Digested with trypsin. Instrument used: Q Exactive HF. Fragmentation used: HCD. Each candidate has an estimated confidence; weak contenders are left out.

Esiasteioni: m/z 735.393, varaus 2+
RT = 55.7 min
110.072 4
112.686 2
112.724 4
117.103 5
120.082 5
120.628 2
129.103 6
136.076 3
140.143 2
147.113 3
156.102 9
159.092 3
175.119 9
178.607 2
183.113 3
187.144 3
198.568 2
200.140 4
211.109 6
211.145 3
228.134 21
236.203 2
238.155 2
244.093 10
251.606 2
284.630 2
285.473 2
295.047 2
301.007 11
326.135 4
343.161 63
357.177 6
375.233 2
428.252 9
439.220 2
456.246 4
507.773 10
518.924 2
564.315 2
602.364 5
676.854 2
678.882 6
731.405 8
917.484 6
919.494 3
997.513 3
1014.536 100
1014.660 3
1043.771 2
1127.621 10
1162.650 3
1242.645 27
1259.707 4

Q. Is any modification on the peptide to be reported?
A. Yes. What should be reported: lactylation on K10.

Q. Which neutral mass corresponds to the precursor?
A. 1468.771 Da [(m/z − 1.00728) × 2].

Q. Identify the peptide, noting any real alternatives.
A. VQDLPWENLK(lac)R (90%)

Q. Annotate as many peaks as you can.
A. 159.09 -> Imm-W | 175.12 -> y1 | 200.14 -> a2 | 211.11 -> b2-NH3 | 211.15 -> int LP | 228.13 -> b2 | 244.09 -> int QD | 326.14 -> b3-NH3 | 343.16 -> b3 | 357.18 -> int QDL | 375.23 -> y2 | 428.25 -> a4 | 439.22 -> b4-NH3 | 456.25 -> b4 | 507.77 -> y7++ | 564.32 -> y8++ | 602.36 -> y4 | 676.85 -> y10-H2O++ | 731.41 -> y5 | 917.48 -> y6 | 997.51 -> y7-NH3 | 1014.54 -> y7 | 1127.62 -> y8 | 1242.65 -> y9

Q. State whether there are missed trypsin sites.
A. Count: 0.